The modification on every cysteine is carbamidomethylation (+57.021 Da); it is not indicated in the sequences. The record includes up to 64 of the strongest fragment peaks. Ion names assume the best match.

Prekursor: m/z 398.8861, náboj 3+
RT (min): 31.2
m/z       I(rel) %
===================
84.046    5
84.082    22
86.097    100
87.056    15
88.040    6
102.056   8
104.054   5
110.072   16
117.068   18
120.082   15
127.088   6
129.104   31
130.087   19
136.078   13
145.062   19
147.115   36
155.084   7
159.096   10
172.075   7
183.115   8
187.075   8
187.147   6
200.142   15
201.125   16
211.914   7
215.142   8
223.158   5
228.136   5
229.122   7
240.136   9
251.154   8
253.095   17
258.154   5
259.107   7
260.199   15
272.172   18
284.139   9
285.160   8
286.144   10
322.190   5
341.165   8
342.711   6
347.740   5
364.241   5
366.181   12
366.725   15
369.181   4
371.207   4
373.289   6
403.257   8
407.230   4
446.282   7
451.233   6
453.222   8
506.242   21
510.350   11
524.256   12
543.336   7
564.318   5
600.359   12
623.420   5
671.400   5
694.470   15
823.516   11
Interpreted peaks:
147.115 → y(1)+ +K
260.199 → y(2)+ +L
446.282 → y(3)+ +W
543.336 → y(4)+ +P
272.172 → y(4)++
600.359 → y(5)+ +G
671.400 → y(6)+ +A
253.095 → b(2)+ +DH
366.181 → b(3)+ +I
453.222 → b(4)+ +S
524.256 → b(5)+ +A
129.104 → y(1)-H2O+
130.087 → y(1)-NH3+
506.242 → b(5)-H2O+
88.040 → a(1)+
341.165 → int(GPW)
84.082 → imm K-NH3
86.097 → imm L/I
110.072 → imm H
159.096 → imm W
Best candidate: DHISAAGPWLK [99%]
Modified residues: none
Chemical formula: C55H83N15O15
Monoisotopic mass: 1193.6193 Da
Precursor mass error: +14.3 ppm
Bonds covered: 9 of 10
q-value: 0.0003
Organism: Homo sapiens
Order not shown by the fragments: D1-H2

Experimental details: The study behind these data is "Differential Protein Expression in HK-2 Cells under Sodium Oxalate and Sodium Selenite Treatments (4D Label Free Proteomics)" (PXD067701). Biological source: Homo sapiens. Sample conditions: strain: HK-2; material: cells; treatment: sodium oxalate. Peptides were generated by digestion with trypsin. Instrument: Q Exactive; fragmentation: HCD.